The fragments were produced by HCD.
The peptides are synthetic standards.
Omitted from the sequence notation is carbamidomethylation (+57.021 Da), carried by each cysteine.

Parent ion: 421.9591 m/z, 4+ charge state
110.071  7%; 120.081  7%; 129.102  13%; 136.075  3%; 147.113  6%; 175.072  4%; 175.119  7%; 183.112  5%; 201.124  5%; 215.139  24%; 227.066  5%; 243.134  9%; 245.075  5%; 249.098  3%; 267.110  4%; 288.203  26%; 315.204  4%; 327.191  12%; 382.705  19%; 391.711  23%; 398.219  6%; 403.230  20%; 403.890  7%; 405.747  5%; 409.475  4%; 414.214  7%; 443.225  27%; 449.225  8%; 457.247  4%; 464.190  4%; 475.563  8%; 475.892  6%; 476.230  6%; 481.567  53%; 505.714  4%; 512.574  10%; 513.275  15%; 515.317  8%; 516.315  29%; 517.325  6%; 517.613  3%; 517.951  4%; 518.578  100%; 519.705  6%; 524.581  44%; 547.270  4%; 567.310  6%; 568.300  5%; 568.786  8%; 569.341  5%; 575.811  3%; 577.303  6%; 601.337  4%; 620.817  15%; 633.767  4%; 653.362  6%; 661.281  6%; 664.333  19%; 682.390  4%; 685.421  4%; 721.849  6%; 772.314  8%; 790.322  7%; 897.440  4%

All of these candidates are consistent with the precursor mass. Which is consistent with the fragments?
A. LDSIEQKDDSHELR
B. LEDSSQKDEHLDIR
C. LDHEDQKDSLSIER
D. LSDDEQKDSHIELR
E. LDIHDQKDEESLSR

Choice B, LEDSSQKDEHLDIR. Tally of matched b and y ions: 3 for A, 18 for B, 2 for C, 4 for D and 2 for E.

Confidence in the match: 99%
Peak assignments: 175.119 = y1, 288.203 = y2, 403.230 = y3, 516.315 = y4, 327.191 = y5^2+, 391.711 = y6^2+, 897.440 = y7, 449.225 = y7^2+, 513.275 = y8^2+, 577.303 = y9^2+, 620.817 = y10^2+, 414.214 = y10^3+, 664.333 = y11^2+, 443.225 = y11^3+, 721.849 = y12^2+, 481.567 = y12^3+, 524.581 = y13^3+, 243.134 = b2, 382.705 = y6-H2O^2+, 568.300 = y9-H2O^2+, 568.786 = y9-NH3^2+, 215.139 = a2, 175.072 = internal SS, 227.066 = internal ED-H2O, 245.075 = internal ED, 249.098 = internal EH-H2O, 267.110 = internal EH, 110.071 = Imm-H